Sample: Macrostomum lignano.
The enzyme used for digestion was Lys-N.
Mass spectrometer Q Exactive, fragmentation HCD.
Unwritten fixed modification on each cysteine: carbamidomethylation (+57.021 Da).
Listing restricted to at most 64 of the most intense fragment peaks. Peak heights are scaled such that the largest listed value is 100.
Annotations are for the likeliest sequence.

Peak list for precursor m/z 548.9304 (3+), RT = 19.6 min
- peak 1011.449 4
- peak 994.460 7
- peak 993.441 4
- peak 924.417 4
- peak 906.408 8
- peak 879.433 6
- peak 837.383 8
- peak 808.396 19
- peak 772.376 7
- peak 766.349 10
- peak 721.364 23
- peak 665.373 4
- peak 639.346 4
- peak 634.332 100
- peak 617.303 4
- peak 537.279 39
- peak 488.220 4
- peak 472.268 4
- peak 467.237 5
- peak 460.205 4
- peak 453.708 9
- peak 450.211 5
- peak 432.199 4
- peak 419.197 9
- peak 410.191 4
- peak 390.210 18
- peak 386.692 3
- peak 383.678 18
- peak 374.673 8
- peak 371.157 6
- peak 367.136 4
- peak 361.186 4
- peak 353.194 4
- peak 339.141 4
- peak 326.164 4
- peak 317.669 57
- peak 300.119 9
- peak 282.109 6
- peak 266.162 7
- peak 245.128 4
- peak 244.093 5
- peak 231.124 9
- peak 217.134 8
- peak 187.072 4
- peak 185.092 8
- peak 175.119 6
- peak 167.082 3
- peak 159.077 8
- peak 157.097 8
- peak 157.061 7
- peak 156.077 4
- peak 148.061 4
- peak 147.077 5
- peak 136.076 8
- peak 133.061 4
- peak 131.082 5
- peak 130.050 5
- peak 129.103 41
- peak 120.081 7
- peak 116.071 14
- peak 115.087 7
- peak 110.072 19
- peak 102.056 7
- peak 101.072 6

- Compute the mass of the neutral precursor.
  It is 1643.769 Da, since (m/z − 1.00728) × 3 gives that value.

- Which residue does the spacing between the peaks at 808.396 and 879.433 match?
  A gap of 71.037 fits alanine (A), residue mass 71.037.

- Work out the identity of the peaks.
  110.072 imm H; 120.081 imm F; 131.082 int(AS-CO); 157.097 int(PS-CO); 159.077 int(AS); 167.082 int(PS-H2O); 185.092 int(PS); 187.072 int(DA); 217.134 int(PF-CO); 245.128 int(PF); 266.162 b2; 282.109 int(PSD-H2O); 300.119 int(PSD); 317.669 y6++; 326.164 b6++; 339.141 int(HSN); 353.194 b3; 361.186 y7++; 371.157 int(PSDA); 374.673 b7-H2O++; 383.678 b7++; 390.210 y4; 410.191 b8-H2O++; 419.197 b8++; 450.211 b4-NH3; 453.708 b9-H2O++; 467.237 b4; 472.268 int(PFAR); 537.279 y5; 617.303 y6-NH3; 634.332 y6; 721.364 y7; 766.349 b7; 808.396 y8; 837.383 b8; 879.433 y9; 906.408 b9-H2O; 924.417 b9; 993.441 b10-H2O; 994.460 y10; 1011.449 b10

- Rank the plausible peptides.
  KHSNPSDASSPFARGS (99%)

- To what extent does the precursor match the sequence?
  theoretical_mz=548.9290; error=+2.5 ppm.

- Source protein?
  LTD domain-containing protein (BOX15_Mlig000490g2, A0A267EIU1), residues 492 to 507; it is shared, with other genes numbering 4.

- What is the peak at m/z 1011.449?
  Peak at m/z 1011.449, assigned b10: the first 10 residues (KHSNPSDASS), charge 1+.